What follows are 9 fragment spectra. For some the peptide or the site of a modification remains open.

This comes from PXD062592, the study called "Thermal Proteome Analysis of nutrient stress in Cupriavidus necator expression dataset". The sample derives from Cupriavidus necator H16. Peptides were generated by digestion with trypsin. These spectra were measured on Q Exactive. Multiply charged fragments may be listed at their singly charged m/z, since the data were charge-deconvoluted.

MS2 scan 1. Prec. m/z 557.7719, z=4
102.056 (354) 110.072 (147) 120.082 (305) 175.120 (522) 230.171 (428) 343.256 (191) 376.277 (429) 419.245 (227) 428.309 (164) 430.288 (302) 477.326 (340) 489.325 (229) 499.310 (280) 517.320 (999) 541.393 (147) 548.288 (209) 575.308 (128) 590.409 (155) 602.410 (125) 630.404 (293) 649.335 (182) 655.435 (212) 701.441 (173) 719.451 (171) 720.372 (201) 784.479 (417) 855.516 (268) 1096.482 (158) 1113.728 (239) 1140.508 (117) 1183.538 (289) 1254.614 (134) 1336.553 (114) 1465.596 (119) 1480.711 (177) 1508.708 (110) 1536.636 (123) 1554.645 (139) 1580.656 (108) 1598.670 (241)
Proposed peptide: [TMT6plex]-LSSIAEEEGVPEATEMIR + a calcium ion in place of two protons (+37.947 Da) (site open) 90%
Assigned peaks: 517.320 [b3]; 175.120 [y1]; 230.171 [intact tag]; 102.056 [imm(E)]; 430.288 [b2]; 630.404 [b4]; 1183.538 [b9]; 499.310 [b3-H2O]; 1598.670 [y14]; 489.325 [a3]; 419.245 [y3]; 548.288 [y4]; 720.372 [y6]; 343.256 [b1]; 649.335 [y5]; 1480.711 [a12]; 701.441 [b5]; 602.410 [a4]; 1508.708 [b12]; 1580.656 [y14-H2O]

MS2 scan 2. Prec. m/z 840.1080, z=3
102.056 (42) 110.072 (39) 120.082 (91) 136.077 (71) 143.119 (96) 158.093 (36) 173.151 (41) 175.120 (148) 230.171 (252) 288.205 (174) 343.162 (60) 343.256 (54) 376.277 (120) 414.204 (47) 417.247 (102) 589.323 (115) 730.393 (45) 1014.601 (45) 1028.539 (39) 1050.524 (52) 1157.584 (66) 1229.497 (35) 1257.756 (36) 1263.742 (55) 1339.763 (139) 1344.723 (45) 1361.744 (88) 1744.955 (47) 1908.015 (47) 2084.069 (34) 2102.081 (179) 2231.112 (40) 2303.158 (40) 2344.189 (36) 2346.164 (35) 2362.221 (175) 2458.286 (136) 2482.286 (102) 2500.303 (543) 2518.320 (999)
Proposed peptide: [TMT6plex]-IMDVLGRPIDEAGPIASDELR, carrying a sodium ion in place of a proton (+21.982 Da) at an undetermined site 40% or something else 60%
Assigned peaks: 2518.320 [parent]; 230.171 [intact tag]; 2102.081 [b18]; 288.205 [y2]; 175.120 [y1]; 589.323 [b3]; 417.247 [y3]; 1361.744 [b10]; 1157.584 [y11]; 343.256 [b1]; 1344.723 [b10-NH3]; 1014.601 [b7]; 102.056 [imm(E)]; 2231.112 [b19]; 1028.539 [y10]; 158.093 [y1-NH3]; 2084.069 [b18-H2O]

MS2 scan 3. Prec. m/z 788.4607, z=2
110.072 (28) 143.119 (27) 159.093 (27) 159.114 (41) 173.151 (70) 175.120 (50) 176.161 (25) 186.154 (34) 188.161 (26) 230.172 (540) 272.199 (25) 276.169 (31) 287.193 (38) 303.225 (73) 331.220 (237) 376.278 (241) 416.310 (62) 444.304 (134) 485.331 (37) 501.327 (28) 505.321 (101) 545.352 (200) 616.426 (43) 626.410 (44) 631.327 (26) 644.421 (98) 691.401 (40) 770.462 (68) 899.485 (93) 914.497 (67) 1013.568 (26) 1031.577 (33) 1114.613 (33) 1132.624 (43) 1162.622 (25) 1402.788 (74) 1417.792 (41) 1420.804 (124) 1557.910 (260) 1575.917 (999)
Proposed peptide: [TMT6plex]-TITVQP[Oxidation]WEK[TMT6plex] 65% or something else 35%
Assigned peaks: 1575.917 [parent]; 230.172 [intact tag]; 376.278 [y1]; 331.220 [b1]; 545.352 [b3]; 444.304 [b2]; 505.321 [y2]; 644.421 [b4]; 303.225 [a1]; 914.497 [y5-H2O]; 416.310 [a2]; 626.410 [b4-H2O]; 1132.624 [y7]; 616.426 [a4]; 691.401 [y3]; 1031.577 [y6]; 1114.613 [y7-H2O]; 159.093 [imm(W)]; 1013.568 [y6-H2O]

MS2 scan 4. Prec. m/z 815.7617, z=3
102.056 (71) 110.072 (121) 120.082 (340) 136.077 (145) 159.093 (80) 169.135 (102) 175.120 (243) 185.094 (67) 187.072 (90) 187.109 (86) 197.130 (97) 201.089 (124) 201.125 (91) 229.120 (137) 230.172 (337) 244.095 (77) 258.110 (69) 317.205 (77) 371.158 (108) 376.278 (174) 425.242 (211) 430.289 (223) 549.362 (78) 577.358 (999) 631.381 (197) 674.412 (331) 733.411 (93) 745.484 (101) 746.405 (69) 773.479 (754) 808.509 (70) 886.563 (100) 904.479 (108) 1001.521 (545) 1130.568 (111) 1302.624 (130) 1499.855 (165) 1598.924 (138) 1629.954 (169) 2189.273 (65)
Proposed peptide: [TMT6plex]-SLFPVIDAAGDEPSADLLTQ[Deamidated]R 50% or [TMT6plex]-SIFPVIDAAGDEPSADLLTQ[Deamidated]R 50%
Leucine and isoleucine cannot be told apart here.
Assigned peaks for the leading candidate: 577.358 [b3]; 773.479 [b5]; 1001.521 [y9]; 120.082 [imm(F)]; 230.172 [intact tag]; 674.412 [b4]; 175.120 [y1]; 430.289 [b2]; 425.242 [internal PVID]; 631.381 [y5]; 229.120 [internal ID]; 1302.624 [y12]; 1130.568 [y10]; 904.479 [y8]; 371.158 [internal PSAD]; 169.135 [internal PV-CO]; 745.484 [a5]; 886.563 [b6]; 197.130 [internal PV]; 201.125 [internal ID-CO]; 187.072 [internal DA]; 549.362 [a3]; 317.205 [b1]; 244.095 [internal AGD]; 102.056 [imm(E)]; 258.110 [internal DAA]; 746.405 [y6]; 185.094 [internal PS]

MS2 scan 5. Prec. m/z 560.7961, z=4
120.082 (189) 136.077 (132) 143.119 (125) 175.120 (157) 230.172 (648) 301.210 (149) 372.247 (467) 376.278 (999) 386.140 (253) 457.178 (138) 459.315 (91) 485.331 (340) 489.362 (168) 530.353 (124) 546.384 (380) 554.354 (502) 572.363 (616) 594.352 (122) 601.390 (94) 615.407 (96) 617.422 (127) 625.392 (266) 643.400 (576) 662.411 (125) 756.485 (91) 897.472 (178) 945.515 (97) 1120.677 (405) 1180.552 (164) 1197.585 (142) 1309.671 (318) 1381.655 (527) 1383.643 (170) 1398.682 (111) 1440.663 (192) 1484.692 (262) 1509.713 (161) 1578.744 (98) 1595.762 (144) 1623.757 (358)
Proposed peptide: [TMT6plex]-AAISALTGENADQNAGIK[TMT6plex], carrying a calcium ion in place of two protons (+37.947 Da) at an undetermined site 90%
Assigned peaks: 376.278 [y1]; 230.172 [intact tag]; 572.363 [b4]; 643.400 [b5]; 1381.655 [b12]; 554.354 [b4-H2O]; 372.247 [b2]; 546.384 [y3]; 1623.757 [b14]; 485.331 [b3]; 625.392 [b5-H2O]; 1484.692 [y12]; 1383.643 [y11]; 489.362 [y2]; 1180.552 [y9-NH3]; 1509.713 [b13]; 301.210 [b1]; 1595.762 [a14]; 1197.585 [y9]; 617.422 [y4]; 615.407 [a5]; 756.485 [b6]

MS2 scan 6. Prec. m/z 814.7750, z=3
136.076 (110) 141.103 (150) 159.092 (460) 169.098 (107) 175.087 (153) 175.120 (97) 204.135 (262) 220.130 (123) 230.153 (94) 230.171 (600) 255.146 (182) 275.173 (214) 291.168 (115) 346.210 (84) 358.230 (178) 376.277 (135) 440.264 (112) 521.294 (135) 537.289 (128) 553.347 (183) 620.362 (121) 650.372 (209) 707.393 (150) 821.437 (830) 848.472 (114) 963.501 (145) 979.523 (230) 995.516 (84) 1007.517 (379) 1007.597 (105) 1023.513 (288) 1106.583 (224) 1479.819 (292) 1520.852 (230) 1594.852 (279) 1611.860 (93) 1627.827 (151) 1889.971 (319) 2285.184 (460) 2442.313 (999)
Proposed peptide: [TMT6plex]-QYVIDDYK[TMT6plex]QYN[Deamidated]LPAPR 55% or [TMT6plex]-QYVIDDYK[TMT6plex]Q[Deamidated]YNLPAPR 40%
Localization is not certain.
Assigned peaks for the leading candidate: 2442.313 [parent]; 230.171 [intact tag]; 1889.971 [b11]; 1479.819 [y10]; 1594.852 [y11]; 650.372 [y9-NH3(2+)]; 553.347 [y5]; 255.146 [y2-NH3]; 358.230 [b1]; 963.501 [b6]; 521.294 [b2]; 620.362 [b3]; 848.472 [b5]; 440.264 [y4]; 136.076 [imm(Y)]; 175.120 [y1]

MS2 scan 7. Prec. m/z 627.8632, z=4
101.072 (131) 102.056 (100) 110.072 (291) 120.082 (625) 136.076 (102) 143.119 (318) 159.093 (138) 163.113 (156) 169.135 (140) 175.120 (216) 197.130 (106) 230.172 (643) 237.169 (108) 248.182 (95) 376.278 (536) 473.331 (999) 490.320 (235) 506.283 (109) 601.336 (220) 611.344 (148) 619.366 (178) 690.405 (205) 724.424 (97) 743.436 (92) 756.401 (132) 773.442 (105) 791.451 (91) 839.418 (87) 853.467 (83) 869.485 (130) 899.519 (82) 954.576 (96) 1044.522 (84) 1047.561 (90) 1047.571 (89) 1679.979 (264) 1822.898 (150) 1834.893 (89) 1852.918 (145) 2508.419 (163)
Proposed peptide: [TMT6plex]-FELATQQLGASVAATAFVPK[TMT6plex] with an M+1 precursor 90%
Assigned peaks: 473.331 [y2]; 230.172 [intact tag]; 120.082 [imm(F)]; 376.278 [y1]; 690.405 [b4]; 619.366 [b3]; 101.072 [imm(Q)]; 506.283 [b2]; 237.169 [y2(2+)]; 773.442 [b5-H2O]; 102.056 [imm(E)]; 791.451 [b5]; 1047.571 [b7]

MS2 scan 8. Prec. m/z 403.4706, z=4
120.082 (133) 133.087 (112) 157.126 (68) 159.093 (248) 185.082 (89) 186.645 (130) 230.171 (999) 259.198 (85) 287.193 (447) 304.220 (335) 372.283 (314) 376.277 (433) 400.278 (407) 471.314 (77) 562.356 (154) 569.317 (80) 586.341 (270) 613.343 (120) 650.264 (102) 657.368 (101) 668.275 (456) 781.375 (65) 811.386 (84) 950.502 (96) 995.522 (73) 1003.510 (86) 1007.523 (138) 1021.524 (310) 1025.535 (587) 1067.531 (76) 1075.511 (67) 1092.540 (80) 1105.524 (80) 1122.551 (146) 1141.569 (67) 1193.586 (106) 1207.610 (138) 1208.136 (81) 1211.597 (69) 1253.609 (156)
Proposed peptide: no reliable match

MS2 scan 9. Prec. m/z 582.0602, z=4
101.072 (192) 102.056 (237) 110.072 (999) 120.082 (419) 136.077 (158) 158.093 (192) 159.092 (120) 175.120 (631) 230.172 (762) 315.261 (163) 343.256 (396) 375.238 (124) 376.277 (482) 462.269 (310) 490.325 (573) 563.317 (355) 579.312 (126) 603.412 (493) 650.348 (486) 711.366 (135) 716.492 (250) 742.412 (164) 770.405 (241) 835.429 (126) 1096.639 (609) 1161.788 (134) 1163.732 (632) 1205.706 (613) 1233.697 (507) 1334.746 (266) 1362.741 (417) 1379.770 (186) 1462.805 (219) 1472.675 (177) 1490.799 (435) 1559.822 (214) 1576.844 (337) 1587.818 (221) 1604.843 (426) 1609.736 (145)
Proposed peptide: [TMT6plex]-IFILH[Carbamidomethyl]ADHEQNASTSTVR 60% or [TMT6plex]-IFILHADH[Carbamidomethyl]EQNASTSTVR 10% or [TMT6plex]-IFILHAD[Carbamidomethyl]HEQNASTSTVR 5% or something else 25%
Localization is not certain.
Assigned peaks for the leading candidate: 110.072 [imm(H)]; 230.172 [intact tag]; 175.120 [y1]; 1205.706 [a8]; 1096.639 [b7]; 490.325 [b2]; 1233.697 [b8]; 603.412 [b3]; 650.348 [y6]; 1490.799 [b10]; 1604.843 [b11]; 120.082 [imm(F)]; 1362.741 [b9]; 343.256 [b1]; 563.317 [y5]; 1576.844 [a11]; 462.269 [y4]; 1334.746 [a9]; 716.492 [b4]; 102.056 [imm(E)]; 1587.818 [b11-NH3]; 1462.805 [a10]; 101.072 [imm(Q)]; 158.093 [y1-NH3]; 315.261 [a1]; 1609.736 [y14]; 835.429 [y8]; 375.238 [y3]